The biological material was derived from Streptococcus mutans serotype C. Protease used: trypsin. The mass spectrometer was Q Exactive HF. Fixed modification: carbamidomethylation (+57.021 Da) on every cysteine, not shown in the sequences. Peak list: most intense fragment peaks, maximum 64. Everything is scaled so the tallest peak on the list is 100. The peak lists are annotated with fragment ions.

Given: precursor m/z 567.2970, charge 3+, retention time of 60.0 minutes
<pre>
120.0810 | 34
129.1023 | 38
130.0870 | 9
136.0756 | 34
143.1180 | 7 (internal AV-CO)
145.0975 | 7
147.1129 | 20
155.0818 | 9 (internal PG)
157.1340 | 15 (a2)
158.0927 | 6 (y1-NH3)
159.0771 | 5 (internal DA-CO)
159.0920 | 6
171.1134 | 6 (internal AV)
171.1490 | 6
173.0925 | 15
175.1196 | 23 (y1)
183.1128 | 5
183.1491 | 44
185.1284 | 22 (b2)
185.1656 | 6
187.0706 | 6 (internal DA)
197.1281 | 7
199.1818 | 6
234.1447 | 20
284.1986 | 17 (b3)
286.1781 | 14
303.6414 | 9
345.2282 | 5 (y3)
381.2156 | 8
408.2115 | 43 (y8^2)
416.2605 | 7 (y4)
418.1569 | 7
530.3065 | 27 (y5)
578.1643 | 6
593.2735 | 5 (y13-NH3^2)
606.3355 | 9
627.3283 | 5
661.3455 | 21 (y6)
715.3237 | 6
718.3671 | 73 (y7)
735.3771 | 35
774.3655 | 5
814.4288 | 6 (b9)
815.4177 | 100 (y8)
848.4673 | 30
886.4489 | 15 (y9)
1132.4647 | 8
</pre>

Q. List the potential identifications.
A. IAVLTSGGDAPGMNAAVR
Reliability: very strong, 99%
Probable co-eluting peptide: TAIIEGFVQR, 2+, precursor 567.32. Ions: b2 (173.0925), b3 (286.1781), y5 (606.3355), y6 (735.3771), y7 (848.4673)